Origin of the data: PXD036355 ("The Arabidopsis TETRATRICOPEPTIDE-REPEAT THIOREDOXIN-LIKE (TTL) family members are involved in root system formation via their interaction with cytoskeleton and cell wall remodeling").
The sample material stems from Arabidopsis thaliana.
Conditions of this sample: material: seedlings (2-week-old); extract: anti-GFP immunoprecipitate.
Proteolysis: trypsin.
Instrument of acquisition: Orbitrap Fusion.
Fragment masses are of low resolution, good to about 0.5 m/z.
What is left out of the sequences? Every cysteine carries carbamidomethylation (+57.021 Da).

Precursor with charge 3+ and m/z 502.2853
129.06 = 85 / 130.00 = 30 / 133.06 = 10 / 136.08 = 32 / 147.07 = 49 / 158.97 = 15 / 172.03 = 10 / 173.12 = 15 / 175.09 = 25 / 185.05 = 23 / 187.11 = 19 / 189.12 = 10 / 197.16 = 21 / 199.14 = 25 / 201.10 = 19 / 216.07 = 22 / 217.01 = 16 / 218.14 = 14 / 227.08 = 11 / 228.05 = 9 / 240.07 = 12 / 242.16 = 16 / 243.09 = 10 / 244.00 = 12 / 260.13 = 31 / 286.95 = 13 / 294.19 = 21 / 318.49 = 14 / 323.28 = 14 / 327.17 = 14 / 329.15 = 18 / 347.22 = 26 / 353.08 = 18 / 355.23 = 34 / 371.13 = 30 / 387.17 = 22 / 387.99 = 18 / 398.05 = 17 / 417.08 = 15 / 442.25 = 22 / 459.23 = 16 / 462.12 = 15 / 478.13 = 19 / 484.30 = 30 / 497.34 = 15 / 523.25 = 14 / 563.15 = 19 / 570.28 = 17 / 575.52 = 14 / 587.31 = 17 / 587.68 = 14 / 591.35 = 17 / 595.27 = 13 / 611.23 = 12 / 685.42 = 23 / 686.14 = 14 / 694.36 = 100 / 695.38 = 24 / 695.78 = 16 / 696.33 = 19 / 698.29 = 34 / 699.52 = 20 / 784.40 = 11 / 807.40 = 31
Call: KILSQQISEMSIK, secure
Explained intensity: 36% | Bonds covered: 9 of 12 | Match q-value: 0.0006
Peak identities:
129.06 = 85 y1-H2O / 130.00 = 30 none / 133.06 = 10 none / 136.08 = 32 none / 147.07 = 49 y1 / 158.97 = 15 none / 172.03 = 10 none / 173.12 = 15 none / 175.09 = 25 none / 185.05 = 23 none / 187.11 = 19 none / 189.12 = 10 none / 197.16 = 21 none / 199.14 = 25 none / 201.10 = 19 none / 216.07 = 22 none / 217.01 = 16 none / 218.14 = 14 none / 227.08 = 11 none / 228.05 = 9 none / 240.07 = 12 none / 242.16 = 16 b2 / 243.09 = 10 none / 244.00 = 12 none / 260.13 = 31 y2 / 286.95 = 13 none / 294.19 = 21 none / 318.49 = 14 none / 323.28 = 14 none / 327.17 = 14 none / 329.15 = 18 y3-H2O / 347.22 = 26 y3 / 353.08 = 18 none / 355.23 = 34 b3 / 371.13 = 30 none / 387.17 = 22 none / 387.99 = 18 none / 398.05 = 17 none / 417.08 = 15 none / 442.25 = 22 b4 / 459.23 = 16 none / 462.12 = 15 none / 478.13 = 19 none / 484.30 = 30 none / 497.34 = 15 none / 523.25 = 14 none / 563.15 = 19 none / 570.28 = 17 b5 / 575.52 = 14 none / 587.31 = 17 none / 587.68 = 14 none / 591.35 = 17 none / 595.27 = 13 none / 611.23 = 12 none / 685.42 = 23 none / 686.14 = 14 none / 694.36 = 100 y6 / 695.38 = 24 y6 isotope / 695.78 = 16 none / 696.33 = 19 none / 698.29 = 34 b6 / 699.52 = 20 none / 784.40 = 11 none / 807.40 = 31 y7